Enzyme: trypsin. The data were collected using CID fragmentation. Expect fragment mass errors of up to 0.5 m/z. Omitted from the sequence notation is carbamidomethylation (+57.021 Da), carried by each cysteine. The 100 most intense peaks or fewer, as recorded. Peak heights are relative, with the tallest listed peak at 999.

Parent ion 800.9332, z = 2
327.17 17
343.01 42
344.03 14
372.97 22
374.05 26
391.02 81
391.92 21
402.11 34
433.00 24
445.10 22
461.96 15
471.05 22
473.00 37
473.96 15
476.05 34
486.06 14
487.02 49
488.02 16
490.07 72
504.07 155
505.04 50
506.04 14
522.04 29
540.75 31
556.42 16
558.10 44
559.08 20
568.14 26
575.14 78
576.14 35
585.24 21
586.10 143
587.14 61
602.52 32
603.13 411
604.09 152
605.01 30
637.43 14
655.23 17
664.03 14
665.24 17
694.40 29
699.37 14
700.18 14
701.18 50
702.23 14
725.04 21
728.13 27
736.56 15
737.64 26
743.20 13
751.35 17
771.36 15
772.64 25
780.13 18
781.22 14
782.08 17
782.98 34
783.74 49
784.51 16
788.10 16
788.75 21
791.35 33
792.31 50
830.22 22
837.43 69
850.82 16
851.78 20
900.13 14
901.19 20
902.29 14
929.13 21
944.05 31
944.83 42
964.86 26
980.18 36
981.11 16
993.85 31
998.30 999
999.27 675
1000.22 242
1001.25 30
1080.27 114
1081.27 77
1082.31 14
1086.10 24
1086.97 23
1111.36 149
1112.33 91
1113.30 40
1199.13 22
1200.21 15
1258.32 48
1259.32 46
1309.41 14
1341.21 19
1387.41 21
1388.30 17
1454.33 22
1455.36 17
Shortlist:
  VNEFLPAEDAIAAIK | confident
Mods: none
Chemical formula: C73H117N17O23
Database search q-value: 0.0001
Fragment ions: 402.11 (y4), 701.18 (y7 +DAI), 830.22 (y8 +E), 998.30 (y10 +PA), 1111.36 (y11 +L), 1387.41 (y13 +EF), 343.01 (b3 +VNE), 490.07 (b4 +F), 603.13 (b5 +L), 568.14 (y6-H2O), 473.00 (b4-NH3), 575.14 (a5), 586.10 (y6 or b5-NH3), 473.96 (b4-NH3 iso1), 604.09 (b5 iso1), 702.23 (y7 iso1), 999.27 (y10 iso1), 1112.33 (y11 iso1), 1388.30 (y13 iso1)